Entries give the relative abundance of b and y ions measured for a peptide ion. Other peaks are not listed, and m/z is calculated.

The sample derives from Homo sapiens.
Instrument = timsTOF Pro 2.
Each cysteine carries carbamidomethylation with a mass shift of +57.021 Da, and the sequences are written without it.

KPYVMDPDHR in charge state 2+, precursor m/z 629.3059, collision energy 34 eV
m_z=226.155; rel=11; ann=b2
m_z=312.178; rel=83; ann=y2
m_z=524.258; rel=100; ann=y4
m_z=619.327; rel=27; ann=b5
m_z=734.354; rel=38; ann=b6
m_z=770.325; rel=24; ann=y6
m_z=869.393; rel=25; ann=y7
m_z=946.434; rel=5; ann=b8
m_z=1032.457; rel=31; ann=y8
m_z=1129.510; rel=24; ann=y9

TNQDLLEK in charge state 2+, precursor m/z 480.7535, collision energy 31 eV
m_z=389.239; rel=31; ann=y3
m_z=502.324; rel=55; ann=y4
m_z=617.350; rel=85; ann=y5
m_z=685.352; rel=73; ann=b6
m_z=745.409; rel=100; ann=y6
m_z=814.394; rel=39; ann=b7
m_z=859.452; rel=39; ann=y7

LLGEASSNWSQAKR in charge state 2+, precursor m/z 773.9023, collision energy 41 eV
m_z=227.175; rel=57; ann=b2
m_z=484.277; rel=44; ann=b5
m_z=502.310; rel=85; ann=y4
m_z=775.421; rel=55; ann=y6
m_z=1045.495; rel=82; ann=b10
m_z=1063.528; rel=100; ann=y9
m_z=1320.629; rel=78; ann=y12
m_z=1433.713; rel=10; ann=y13

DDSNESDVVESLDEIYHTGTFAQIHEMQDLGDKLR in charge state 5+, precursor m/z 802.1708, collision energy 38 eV
m_z=231.061; rel=54; ann=b2
m_z=294.677; rel=100; ann=y5++
m_z=432.136; rel=47; ann=b4
m_z=588.346; rel=41; ann=y5
m_z=671.333; rel=96; ann=y11++
m_z=727.875; rel=66; ann=y12++
m_z=763.238; rel=31; ann=b7
m_z=862.306; rel=26; ann=b8
m_z=900.957; rel=70; ann=y15++
m_z=1341.658; rel=7; ann=y11

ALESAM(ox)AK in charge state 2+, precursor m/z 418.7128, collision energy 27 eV
m_z=218.150; rel=100; ann=y2
m_z=523.254; rel=39; ann=y5
m_z=652.297; rel=57; ann=y6
m_z=690.313; rel=96; ann=b7
m_z=765.381; rel=79; ann=y7

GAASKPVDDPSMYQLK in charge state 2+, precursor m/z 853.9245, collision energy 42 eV
m_z=287.135; rel=92; ann=b4
m_z=551.319; rel=73; ann=y4
m_z=611.351; rel=85; ann=b7
m_z=726.378; rel=62; ann=b8
m_z=769.391; rel=64; ann=y6
m_z=841.405; rel=42; ann=b9
m_z=866.444; rel=93; ann=y7
m_z=981.471; rel=44; ann=y8
m_z=1096.498; rel=52; ann=y9
m_z=1156.530; rel=100; ann=b12
m_z=1292.619; rel=68; ann=y11
m_z=1420.714; rel=46; ann=y12
m_z=1507.746; rel=54; ann=y13
m_z=1560.736; rel=11; ann=b15

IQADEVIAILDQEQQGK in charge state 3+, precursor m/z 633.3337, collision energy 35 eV
m_z=428.214; rel=67; ann=b4
m_z=473.235; rel=100; ann=y8++
m_z=557.257; rel=59; ann=b5
m_z=656.325; rel=41; ann=b6
m_z=717.353; rel=68; ann=y6
m_z=769.409; rel=47; ann=b7
m_z=832.380; rel=68; ann=y7
m_z=840.446; rel=40; ann=b8
m_z=945.464; rel=58; ann=y8
m_z=953.530; rel=38; ann=b9
m_z=1058.548; rel=26; ann=y9
m_z=1129.585; rel=28; ann=y10

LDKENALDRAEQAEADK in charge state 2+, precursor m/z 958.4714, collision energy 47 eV
m_z=262.140; rel=90; ann=y2
m_z=462.219; rel=55; ann=y4
m_z=486.256; rel=100; ann=b4
m_z=533.257; rel=90; ann=y5
m_z=661.315; rel=83; ann=y6
m_z=671.336; rel=29; ann=b6
m_z=899.447; rel=43; ann=b8
m_z=1017.496; rel=70; ann=y9

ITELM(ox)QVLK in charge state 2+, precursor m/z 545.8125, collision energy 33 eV
m_z=215.139; rel=20; ann=b2
m_z=344.182; rel=18; ann=b3
m_z=359.265; rel=78; ann=y3
m_z=487.324; rel=55; ann=y4
m_z=604.301; rel=30; ann=b5
m_z=634.359; rel=53; ann=y5
m_z=732.360; rel=6; ann=b6
m_z=747.443; rel=47; ann=y6
m_z=831.428; rel=35; ann=b7
m_z=876.486; rel=78; ann=y7
m_z=977.534; rel=100; ann=y8

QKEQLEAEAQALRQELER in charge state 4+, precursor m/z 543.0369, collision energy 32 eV
m_z=386.203; rel=17; ann=b3
m_z=417.246; rel=31; ann=y3
m_z=472.270; rel=52; ann=y7++
m_z=507.788; rel=41; ann=y8++
m_z=514.256; rel=37; ann=b9++
m_z=514.262; rel=23; ann=b4
m_z=571.817; rel=36; ann=y9++
m_z=578.286; rel=33; ann=b10++
m_z=607.336; rel=43; ann=y10++
m_z=627.346; rel=43; ann=b5
m_z=671.857; rel=30; ann=y11++
m_z=674.347; rel=29; ann=y5
m_z=707.376; rel=100; ann=y12++
m_z=748.397; rel=11; ann=b13++
m_z=771.897; rel=41; ann=y13++
m_z=828.439; rel=28; ann=y14++
m_z=830.448; rel=47; ann=y6

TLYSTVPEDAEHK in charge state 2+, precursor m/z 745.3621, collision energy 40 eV
m_z=465.234; rel=26; ann=b4
m_z=599.278; rel=55; ann=y5
m_z=665.350; rel=57; ann=b6
m_z=728.321; rel=53; ann=y6
m_z=825.374; rel=100; ann=y7
m_z=924.442; rel=33; ann=y8
m_z=1025.490; rel=28; ann=y9
m_z=1112.522; rel=49; ann=y10
m_z=1275.585; rel=44; ann=y11

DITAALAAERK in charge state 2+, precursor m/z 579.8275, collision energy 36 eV
m_z=229.118; rel=28; ann=b2
m_z=303.214; rel=35; ann=y2
m_z=330.166; rel=31; ann=b3
m_z=401.203; rel=66; ann=b4
m_z=432.257; rel=42; ann=y3
m_z=472.240; rel=20; ann=b5
m_z=503.294; rel=85; ann=y4
m_z=574.331; rel=66; ann=y5
m_z=585.324; rel=27; ann=b6
m_z=687.415; rel=41; ann=y6
m_z=758.452; rel=100; ann=y7
m_z=829.489; rel=94; ann=y8
m_z=930.537; rel=94; ann=y9